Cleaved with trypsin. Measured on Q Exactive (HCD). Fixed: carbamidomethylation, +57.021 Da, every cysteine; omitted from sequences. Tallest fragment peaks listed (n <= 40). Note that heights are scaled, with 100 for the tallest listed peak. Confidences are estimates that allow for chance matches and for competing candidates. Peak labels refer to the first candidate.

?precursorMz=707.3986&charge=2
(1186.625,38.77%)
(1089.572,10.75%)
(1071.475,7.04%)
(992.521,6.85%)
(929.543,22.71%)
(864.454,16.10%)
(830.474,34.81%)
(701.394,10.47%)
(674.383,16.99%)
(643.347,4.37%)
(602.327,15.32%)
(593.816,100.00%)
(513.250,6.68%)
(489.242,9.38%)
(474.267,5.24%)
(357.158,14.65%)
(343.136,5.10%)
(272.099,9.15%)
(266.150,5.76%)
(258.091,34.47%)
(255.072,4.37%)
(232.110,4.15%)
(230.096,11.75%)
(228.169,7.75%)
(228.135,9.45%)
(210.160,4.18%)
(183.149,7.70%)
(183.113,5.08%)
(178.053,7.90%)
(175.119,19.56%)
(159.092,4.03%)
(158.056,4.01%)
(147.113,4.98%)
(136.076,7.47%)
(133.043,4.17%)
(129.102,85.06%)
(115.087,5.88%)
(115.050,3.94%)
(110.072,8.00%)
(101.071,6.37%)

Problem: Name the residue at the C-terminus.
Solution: R, that is, arginine.

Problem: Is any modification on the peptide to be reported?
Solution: No, none.

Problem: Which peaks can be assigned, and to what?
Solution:
y1 +R 175.119
y4 +GIE 474.267
y6 +SI 674.383
y8 +GV 830.474
y9 +V 929.543
y10 +C 1089.572
y11 +P 1186.625
y11^2 593.816
y12^2 +V 643.347
b2 +KV 228.169
b2-H2O 210.160
internal PC-CO 230.096
internal PC 258.091
internal VPC 357.158
internal PCVGV 513.250
imm C(cam) 133.043

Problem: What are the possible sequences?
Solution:
  KVPCVGVSIGIER, 99%

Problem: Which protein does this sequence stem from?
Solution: histidine--tRNA ligase (NEMVEDRAFT_v1g185216, A7S3F9), residues 390 to 402.